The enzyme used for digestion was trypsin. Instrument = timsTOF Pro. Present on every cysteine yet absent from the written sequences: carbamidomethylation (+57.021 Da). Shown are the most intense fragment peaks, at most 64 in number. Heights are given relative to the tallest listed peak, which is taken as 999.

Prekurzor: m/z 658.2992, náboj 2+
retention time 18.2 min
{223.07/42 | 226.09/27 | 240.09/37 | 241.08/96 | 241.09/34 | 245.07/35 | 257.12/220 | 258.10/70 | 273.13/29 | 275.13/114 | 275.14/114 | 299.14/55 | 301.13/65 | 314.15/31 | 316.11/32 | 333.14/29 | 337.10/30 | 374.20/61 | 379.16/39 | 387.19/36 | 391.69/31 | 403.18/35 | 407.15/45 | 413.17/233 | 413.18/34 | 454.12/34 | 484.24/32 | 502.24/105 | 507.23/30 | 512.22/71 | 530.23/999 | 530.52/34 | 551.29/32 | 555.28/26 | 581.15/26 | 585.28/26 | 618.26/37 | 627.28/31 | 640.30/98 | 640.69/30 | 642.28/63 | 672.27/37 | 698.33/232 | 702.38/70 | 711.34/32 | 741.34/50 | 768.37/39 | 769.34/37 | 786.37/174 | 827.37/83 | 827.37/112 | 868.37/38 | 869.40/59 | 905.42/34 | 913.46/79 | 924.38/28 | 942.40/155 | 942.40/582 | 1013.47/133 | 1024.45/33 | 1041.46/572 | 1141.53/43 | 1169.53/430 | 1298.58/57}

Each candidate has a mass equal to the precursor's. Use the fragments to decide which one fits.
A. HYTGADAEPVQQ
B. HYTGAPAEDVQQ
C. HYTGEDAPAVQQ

B (HYTGAPAEDVQQ). Matched b and y fragment ions: 9 for A, 14 for B and 7 for C.

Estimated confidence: 0.99
Peak identities:
* 530.23 = b5
* 1041.46 = b10
* 1169.53 = b11
* 413.17 = int. PAED
* 698.33 = b7
* 257.12 = y2-H2O
* 786.37 = y7
* 942.40 = b9
* 1013.47 = a10
* 275.13 = y2
* 827.37 = b8
* 502.24 = a5
* 640.30 = int. PAEDVQ
* 512.22 = b5-H2O
* 258.10 = y2-NH3
* 301.13 = b2
* 374.20 = y3
* 1141.53 = a11
* 768.37 = y7-H2O
* 618.26 = y5
* 769.34 = y7-NH3
* 672.27 = y6-NH3
* 627.28 = b6
* 314.15 = b6++
* 273.13 = a2
* 924.38 = b9-H2O
* 585.28 = b11++